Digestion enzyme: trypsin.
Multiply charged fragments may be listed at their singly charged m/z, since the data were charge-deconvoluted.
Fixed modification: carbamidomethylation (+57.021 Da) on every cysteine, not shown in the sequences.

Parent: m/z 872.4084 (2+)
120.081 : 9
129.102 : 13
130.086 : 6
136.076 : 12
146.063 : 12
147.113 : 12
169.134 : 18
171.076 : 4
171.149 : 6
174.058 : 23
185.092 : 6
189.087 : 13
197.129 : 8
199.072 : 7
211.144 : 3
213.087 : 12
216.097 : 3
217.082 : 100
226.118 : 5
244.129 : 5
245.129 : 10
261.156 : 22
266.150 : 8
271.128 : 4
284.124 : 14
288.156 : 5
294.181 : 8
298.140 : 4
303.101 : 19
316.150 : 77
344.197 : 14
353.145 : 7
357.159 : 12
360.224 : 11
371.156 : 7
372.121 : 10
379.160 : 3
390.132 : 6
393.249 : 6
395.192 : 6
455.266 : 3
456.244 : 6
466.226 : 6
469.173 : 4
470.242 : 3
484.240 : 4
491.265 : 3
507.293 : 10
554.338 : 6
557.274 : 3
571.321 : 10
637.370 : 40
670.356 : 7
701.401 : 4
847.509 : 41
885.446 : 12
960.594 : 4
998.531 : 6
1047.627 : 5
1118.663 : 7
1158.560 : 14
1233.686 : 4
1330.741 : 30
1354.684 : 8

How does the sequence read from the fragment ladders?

From precursor m/z 872.4084 and charge 2+, the neutral mass comes to 1742.802 Da.

y ladder from the C-terminus, baseline water + proton = 19.018:
y1 147.113: +128.095 = K
y2 261.156: +114.043 = N
y3 360.224: +99.068 = V
y4 507.293: +147.069 = F
y5 670.356: +163.063 = Y
y7 885.446: +215.090 = a gap that may be N + T, or Q + S (this step gives no order)
y8 998.531: +113.085 = L/I
y9 1158.560: +160.029 = C(+57.02)
y11 1354.684: +196.124 = a gap that may be P + V (this step gives no order)
Gap from the last y ion to MH+: 389.13 = a gap (residues unknown)

b ladder from the N-terminus, baseline proton = 1.007:
b1 174.058: +173.051 = M with the terminal +42.01
b2 303.101: +129.043 = E
b3 390.132: +87.031 = S

Partial sequence: [+42.0106]-MES[gap 196.124]CL[gap 215.090]YFVNK. Each L may be isoleucine.

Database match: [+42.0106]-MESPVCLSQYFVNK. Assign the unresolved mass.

Gap 196.124 -> PV (196.121)
Gap 215.090 -> SQ (215.091)
The peptide's calculated mass is 1742.801 Da.

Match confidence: 99%
Fragment assignments:
mz,ion
120.081,imm(F)
129.102,y1-H2O+
130.086,y1-NH3+
136.076,imm(Y)
146.063,a1+
147.113,y1+
174.058,b1+
244.129,y2-NH3+
261.156,y2+
303.101,b2+
357.159,int. PVC
360.224,y3+
372.121,b3-H2O+
379.160,int. SQY
390.132,b3+
469.173,b4-H2O+
470.242,int. PVCL
507.293,y4+
557.274,int. PVCLS
670.356,y5+
885.446,y7+
998.531,y8+
1158.560,y9+
1354.684,y11+